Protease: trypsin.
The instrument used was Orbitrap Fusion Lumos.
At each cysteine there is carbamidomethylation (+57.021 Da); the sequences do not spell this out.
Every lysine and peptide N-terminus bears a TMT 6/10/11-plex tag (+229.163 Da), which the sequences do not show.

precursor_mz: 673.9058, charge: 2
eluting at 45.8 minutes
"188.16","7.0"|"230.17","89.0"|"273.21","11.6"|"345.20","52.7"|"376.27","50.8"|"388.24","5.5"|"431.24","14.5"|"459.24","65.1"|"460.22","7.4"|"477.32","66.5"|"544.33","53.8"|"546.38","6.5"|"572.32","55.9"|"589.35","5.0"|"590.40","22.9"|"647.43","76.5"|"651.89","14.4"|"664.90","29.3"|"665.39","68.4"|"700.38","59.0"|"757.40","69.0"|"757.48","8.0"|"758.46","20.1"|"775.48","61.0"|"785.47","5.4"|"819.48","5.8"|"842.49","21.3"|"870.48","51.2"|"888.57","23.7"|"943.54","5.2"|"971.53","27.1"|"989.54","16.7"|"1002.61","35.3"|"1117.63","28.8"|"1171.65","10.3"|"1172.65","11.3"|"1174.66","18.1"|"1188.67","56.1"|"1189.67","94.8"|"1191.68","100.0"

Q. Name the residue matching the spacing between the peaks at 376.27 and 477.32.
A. The gap amounts to 101.05; the matching residue is threonine (T) at residue mass 101.05.

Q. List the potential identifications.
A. DNIQGITK (good) / GIQNDLTK (speculative)
More than one peptide fits the precursor and some of the fragments.

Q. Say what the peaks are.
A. [(230.17, "whole tag"), (345.20, "b1"), (376.27, "y1"), (431.24, "a2"), (459.24, "b2"), (477.32, "y2"), (544.33, "a3"), (572.32, "b3"), (590.40, "y3"), (647.43, "y4"), (664.90, "precursor-18^2"), (665.39, "precursor-17^2"), (700.38, "b4"), (757.40, "b5"), (757.48, "y5-18"), (758.46, "y5-17"), (775.48, "y5"), (842.49, "a6"), (870.48, "b6"), (888.57, "y6"), (943.54, "a7"), (971.53, "b7"), (1002.61, "y7")]

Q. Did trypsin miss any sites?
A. Missed sites: 0.